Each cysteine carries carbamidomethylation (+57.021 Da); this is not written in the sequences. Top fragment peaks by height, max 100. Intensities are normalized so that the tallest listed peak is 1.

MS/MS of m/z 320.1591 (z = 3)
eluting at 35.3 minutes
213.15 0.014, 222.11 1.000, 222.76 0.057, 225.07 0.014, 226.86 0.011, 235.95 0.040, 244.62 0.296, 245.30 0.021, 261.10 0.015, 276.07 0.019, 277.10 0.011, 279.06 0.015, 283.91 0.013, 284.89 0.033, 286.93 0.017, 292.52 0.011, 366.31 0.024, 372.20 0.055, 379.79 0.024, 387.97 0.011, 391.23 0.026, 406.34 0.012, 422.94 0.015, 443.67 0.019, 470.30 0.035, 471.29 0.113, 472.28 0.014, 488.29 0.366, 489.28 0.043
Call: SHFVPKDE
Chance of being right: 0.99
Chemical formula: C43H63N11O14
Precursor mass error: -0.1 ppm
Explained intensity: 40%
Backbone bonds with an ion: 3 of 7
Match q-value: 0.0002
Protein match: ATP-dependent 6-phosphofructokinase (pfk1, O42938)
Location: 575-582
Neutral mass: 957.455 Da
Matched peaks: 391.23 is y3+; 488.29 is y4+; 244.62 is y4++; 372.20 is b3+; 471.29 is b4+; 470.30 is y4-H2O+; 472.28 is b4+ iso1; 489.28 is y4+ iso1

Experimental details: The sample analysed here came from Schizosaccharomyces pombe OY26. Experimental condition: strain: oy26; material: whole cell lysate; extract: in-gel digest with GluC. Proteolysis: Glu-C. Spectra from LTQ Orbitrap Elite, fragmentation method CID. The fragment scans are low resolution (about ±0.5 m/z).